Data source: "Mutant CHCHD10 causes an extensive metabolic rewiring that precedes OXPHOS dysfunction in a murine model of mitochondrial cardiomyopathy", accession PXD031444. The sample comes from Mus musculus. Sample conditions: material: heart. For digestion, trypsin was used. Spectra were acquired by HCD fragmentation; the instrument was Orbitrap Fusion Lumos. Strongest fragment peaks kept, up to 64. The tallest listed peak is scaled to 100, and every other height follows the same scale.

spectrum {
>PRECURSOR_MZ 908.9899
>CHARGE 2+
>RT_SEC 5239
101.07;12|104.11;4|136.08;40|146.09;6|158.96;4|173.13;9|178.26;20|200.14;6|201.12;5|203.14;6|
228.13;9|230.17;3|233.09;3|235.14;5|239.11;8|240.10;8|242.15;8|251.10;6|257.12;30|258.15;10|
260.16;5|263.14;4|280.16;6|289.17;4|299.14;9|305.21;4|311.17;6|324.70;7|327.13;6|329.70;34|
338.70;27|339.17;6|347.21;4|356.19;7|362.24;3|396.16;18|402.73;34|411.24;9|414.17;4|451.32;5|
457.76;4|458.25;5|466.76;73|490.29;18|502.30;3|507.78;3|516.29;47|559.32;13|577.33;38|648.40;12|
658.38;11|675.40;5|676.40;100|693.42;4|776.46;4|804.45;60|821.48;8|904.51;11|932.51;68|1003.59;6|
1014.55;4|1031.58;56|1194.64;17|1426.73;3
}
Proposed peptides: {"(tmtpro)-GQSVQQVYYSIGAL": "near certain"}
Matched intensity: 65% | Cleavages seen: 10 of 13 | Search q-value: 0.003 | Protein's organism: Mus musculus | Measured neutral mass: 1815.965 Da | Residues the ladder does not order: Y9-I11, A13-L14
Peak annotations:
101.07	Imm-Q
136.08	Imm-Y
173.13	internal SI-CO
200.14	internal VQ-CO
201.12	internal SI
203.14	y2
228.13	internal VQ
233.09	internal YS-H2O
235.14	internal VY-CO
242.15	y3-H2O
251.10	internal YS
257.12	internal QQ
258.15	internal SIG
260.16	y3
263.14	internal VY
299.14	internal YY-CO
305.21	whole tag
327.13	internal YY
356.19	internal VQQ
362.24	b1
396.16	internal YYS-H2O
414.17	internal YYS
490.29	b2
559.32	b3-H2O
577.33	b3
648.40	a4
658.38	b4-H2O
676.40	b4
776.46	a5
804.45	b5
904.51	a6
932.51	b6
1003.59	a7
1014.55	b7-NH3
1031.58	b7
1194.64	b8
1426.73	b10-H2O